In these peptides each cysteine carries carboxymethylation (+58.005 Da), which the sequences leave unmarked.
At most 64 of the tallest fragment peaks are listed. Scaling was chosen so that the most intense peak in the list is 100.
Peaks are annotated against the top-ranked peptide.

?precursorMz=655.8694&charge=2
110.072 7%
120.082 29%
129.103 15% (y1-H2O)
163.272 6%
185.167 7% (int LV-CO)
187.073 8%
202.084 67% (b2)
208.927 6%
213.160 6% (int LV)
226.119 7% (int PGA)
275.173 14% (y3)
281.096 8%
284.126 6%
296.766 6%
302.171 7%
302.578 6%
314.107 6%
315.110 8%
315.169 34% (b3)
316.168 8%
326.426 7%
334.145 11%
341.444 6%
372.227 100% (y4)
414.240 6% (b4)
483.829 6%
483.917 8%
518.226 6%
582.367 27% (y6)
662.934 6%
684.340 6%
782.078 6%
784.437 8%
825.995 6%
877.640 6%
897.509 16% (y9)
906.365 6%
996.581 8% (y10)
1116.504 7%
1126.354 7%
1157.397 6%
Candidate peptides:
1. SNLVISDPIPGAK (confidence 99%)
Mods: none
Calculated mass: 1309.7242 Da
Intensity explained: 59%
Cleavages seen: 6 of 12
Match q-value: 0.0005
Organism: Homo sapiens
Observed mass: 1309.724 Da
Residues whose order the peaks leave open: S1-N2, I5-D7, P8-I9, G11-K13

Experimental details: This one is from Homo sapiens. The sample: material: immortalized podocytes, streptavidin pulldown; treatment: BioID bait Cdc42; genotype: nucleotide-free mutant. The protease here was trypsin. The measurements were made on Orbitrap Fusion.